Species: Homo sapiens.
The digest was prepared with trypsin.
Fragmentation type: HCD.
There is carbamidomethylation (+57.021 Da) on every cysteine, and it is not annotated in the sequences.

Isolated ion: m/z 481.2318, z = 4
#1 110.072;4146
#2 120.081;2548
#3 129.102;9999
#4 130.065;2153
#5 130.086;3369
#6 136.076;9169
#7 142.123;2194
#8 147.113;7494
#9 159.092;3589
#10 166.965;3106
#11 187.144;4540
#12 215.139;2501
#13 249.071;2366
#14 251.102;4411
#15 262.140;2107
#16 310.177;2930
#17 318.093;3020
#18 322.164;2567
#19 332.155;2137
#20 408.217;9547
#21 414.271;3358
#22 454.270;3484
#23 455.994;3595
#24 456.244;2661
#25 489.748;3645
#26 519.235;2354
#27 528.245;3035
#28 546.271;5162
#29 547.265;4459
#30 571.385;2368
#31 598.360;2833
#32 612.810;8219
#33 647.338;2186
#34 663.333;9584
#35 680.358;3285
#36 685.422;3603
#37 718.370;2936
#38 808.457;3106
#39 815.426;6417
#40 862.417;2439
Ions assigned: 129.102 = y1-H2O, 408.217 = y7²⁺, 136.076 = immonium Y, 147.113 = y1, 815.426 = y7, 546.271 = b4, 547.265 = y9²⁺, 489.748 = y8²⁺, 159.092 = immonium W, 130.086 = y1-NH3, 718.370 = y6, 322.164 = b5²⁺, 647.338 = y5, 262.140 = y2
Proposed sequence: IRM(ox)EPWDYPAKQEDK (near certain, 99%)
Mods: oxidation on M3
Chemical formula: C85H128N22O27S
Calculated mass: 1920.9040 Da
Bonds covered: 9 of 14
Organism: Homo sapiens
Residues the ladder does not order: I1-E4, K11-E13